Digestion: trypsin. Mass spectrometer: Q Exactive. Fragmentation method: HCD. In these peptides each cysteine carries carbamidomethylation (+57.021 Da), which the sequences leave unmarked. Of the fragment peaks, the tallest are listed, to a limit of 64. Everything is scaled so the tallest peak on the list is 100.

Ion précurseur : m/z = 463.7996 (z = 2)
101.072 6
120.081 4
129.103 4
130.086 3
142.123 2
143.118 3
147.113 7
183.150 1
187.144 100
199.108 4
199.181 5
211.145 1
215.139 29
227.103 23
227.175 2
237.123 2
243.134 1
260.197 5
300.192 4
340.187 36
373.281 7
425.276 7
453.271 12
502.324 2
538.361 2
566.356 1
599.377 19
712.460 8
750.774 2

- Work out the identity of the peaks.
  129.10: y1-H2O+ | 130.09: y1-NH3+ | 147.11: y1+ | 183.15: internal IP-CO | 187.14: a2+ | 199.11: internal PE-CO | 199.18: internal LI-CO | 211.15: internal IP | 215.14: b2+ | 227.10: internal PE | 227.18: internal LI | 243.13: internal EL | 260.20: y2+ | 300.19: y5++ | 340.19: internal IPE | 373.28: y3+ | 425.28: b4+ | 453.27: internal LIPE | 502.32: y4+ | 599.38: y5+ | 712.46: y6+

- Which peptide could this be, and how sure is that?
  {"TLIPELIK": "99%"}

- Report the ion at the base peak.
  At m/z 187.144 the ion is a2+, which denotes the first 2 residues (TL), charge 1+, minus CO.